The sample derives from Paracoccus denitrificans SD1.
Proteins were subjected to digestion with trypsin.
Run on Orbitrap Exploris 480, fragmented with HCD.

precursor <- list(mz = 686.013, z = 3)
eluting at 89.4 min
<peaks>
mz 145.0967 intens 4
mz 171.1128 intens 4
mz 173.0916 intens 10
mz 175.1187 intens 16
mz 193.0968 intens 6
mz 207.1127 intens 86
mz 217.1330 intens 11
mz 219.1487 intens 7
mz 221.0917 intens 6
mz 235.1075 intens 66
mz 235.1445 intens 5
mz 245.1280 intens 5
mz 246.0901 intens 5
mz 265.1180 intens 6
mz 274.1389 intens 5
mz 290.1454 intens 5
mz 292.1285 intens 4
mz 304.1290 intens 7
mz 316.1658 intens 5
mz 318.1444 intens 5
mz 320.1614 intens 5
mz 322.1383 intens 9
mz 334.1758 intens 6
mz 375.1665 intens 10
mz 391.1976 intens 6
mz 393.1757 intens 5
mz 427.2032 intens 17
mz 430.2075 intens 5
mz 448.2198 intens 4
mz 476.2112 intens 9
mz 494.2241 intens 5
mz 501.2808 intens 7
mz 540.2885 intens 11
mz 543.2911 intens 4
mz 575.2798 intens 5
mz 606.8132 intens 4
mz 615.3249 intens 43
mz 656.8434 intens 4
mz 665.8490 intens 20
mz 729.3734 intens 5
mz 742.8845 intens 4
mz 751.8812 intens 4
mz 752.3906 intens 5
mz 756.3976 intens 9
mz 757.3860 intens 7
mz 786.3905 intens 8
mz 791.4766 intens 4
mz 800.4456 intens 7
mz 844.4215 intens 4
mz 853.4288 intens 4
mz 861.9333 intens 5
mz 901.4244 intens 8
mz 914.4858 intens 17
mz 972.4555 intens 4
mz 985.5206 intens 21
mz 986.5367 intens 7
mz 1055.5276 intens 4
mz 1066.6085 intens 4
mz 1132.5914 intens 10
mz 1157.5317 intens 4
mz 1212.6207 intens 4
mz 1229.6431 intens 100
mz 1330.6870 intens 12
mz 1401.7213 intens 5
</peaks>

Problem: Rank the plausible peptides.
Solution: AYVGYTATPFANIFIHDR
Estimated probability: 99%

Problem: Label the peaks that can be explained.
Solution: y(1) 175.12 | y(2) 290.15 | y(3) 427.20 | y(4) 540.29 | y(6) 800.45 | y(7) 914.49 | y(8) 985.52 | y(9) 1132.59 | y(10) 1229.64 | y(10)++ 615.32 | y(11) 1330.69 | y(11)++ 665.85 | y(12) 1401.72 | y(15)++ 861.93 | b(2) 235.11 | b(3) 334.18 | b(4) 391.20 | y(10)-NH3 1212.62 | y(10)-NH3++ 606.81 | y(11)-H2O++ 656.84 | y(13)-H2O++ 742.88 | b(3)-H2O 316.17 | a(2) 207.11 | int(TA-CO) 145.10 | int(TA) 173.09 | int(GY-CO) 193.10 | int(PF-CO) 217.13 | int(GY) 221.09 | int(PF) 245.13 | int(YT) 265.12 | int(TAT) 274.14 | int(GYT-H2O) 304.13 | int(YVG) 320.16 | int(GYT) 322.14 | int(GYTA) 393.18 | int(PFAN) 430.21 | int(PFANI) 543.29

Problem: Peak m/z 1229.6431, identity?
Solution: The identity of the m/z 1229.6431 peak is y(10): the last 10 residues (PFANIFIHDR), charge 1+.